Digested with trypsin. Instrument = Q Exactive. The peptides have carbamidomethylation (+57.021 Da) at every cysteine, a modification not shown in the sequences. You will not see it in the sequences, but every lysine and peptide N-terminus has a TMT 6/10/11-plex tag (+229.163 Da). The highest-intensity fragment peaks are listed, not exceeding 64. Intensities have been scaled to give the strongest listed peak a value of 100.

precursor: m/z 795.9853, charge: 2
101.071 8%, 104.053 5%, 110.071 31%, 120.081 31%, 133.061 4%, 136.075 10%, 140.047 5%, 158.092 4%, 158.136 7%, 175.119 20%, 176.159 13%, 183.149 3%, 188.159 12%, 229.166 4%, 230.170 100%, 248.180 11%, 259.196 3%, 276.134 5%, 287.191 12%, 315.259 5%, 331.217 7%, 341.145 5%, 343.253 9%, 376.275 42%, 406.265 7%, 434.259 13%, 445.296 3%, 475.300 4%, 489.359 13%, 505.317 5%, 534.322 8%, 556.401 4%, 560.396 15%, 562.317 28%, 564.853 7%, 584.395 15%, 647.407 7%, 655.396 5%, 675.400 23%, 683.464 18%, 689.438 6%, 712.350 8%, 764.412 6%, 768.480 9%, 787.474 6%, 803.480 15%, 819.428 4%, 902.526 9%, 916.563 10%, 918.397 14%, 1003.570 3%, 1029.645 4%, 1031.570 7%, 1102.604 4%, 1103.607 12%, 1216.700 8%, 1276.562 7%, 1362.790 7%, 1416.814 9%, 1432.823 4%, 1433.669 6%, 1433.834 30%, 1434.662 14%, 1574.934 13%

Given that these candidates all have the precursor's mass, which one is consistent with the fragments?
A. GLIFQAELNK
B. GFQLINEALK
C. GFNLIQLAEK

B

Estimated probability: 99%
Assignments: whole tag 230.170, y(1) 376.275, F immonium 120.081, b(3) 562.317, b(4) 675.400, y(5) 803.480, y(3) 560.396, y(2) 489.359, b(2) 434.259, b(1) 287.191, y(6) 916.563, b(6) 902.526, Q immonium 101.071, a(3) 534.322, a(2) 406.265, a(4) 647.407, b(7) 1031.570, precursor-NH3++ 787.474, y(4) 689.438, y(7) 1029.645, b(8) 1102.604, a(7) 1003.570, a(1) 259.196